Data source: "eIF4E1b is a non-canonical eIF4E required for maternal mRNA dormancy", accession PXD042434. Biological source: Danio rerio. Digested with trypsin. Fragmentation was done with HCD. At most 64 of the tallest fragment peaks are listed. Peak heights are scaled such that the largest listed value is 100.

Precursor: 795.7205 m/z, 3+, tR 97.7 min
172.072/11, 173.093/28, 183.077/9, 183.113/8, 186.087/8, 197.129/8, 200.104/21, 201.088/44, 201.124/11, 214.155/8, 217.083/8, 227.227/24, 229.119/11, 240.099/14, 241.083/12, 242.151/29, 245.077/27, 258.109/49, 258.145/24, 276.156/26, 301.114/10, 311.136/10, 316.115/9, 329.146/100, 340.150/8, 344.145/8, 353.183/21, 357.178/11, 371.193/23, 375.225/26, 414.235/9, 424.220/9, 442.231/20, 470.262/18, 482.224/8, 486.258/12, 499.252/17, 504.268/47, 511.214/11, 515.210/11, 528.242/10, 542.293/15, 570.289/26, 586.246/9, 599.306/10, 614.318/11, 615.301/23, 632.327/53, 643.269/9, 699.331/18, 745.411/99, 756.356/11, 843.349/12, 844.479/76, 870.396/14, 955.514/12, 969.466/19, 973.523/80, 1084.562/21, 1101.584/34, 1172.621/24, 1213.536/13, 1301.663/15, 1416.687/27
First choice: AEQLGAEGNVDEAQEVLQEVEK
Probability: 99%
Competing matches: none found
PTMs: none; Formula: C99H161N27O41; Theoretical neutral mass: 2384.1343 Da; Intensity explained: 90%; Backbone bonds with an ion: 19 of 21; Protein match: RNA-binding protein Luc7-like 1 isoform X1 (luc7l, A0A8M2BA63); Species: Danio rerio; Precursor neutral mass: 2384.140 Da; Stretches of unproven order: A1-E2, E21-K22
Peak assignments: 276.156 y2, 375.225 y3, 504.268 y4, 632.327 y5, 745.411 y6, 844.479 y7, 973.523 y8, 1101.584 y9, 1172.621 y10, 1301.663 y11, 1416.687 y12, 201.088 b2, 329.146 b3, 442.231 b4, 499.252 b5, 570.289 b6, 699.331 b7, 756.356 b8, 870.396 b9, 969.466 b10, 1213.536 b12, 258.145 y2-H2O, 486.258 y4-H2O, 614.318 y5-H2O, 615.301 y5-NH3, 955.514 y8-H2O, 1084.562 y9-NH3, 542.293 y9-H2O++, 183.077 b2-H2O, 311.136 b3-H2O, 424.220 b4-H2O, 482.224 b5-NH3, 173.093 a2, 414.235 a4, 172.072 internal-GN, 200.104 internal-AQ, 201.124 internal-EV-CO, 214.155 internal-QL-CO, 217.083 internal-DE-CO, 229.119 internal-EV, 240.099 internal-EQ-H2O, 242.151 internal-QL, 245.077 internal-DE, 258.109 internal-EQ, 301.114 internal-EGN, 316.115 internal-DEA, 344.145 internal-VDE, 353.183 internal-EQL-H2O, 357.178 internal-QEV, 371.193 internal-EQL, 470.262 internal-QEVL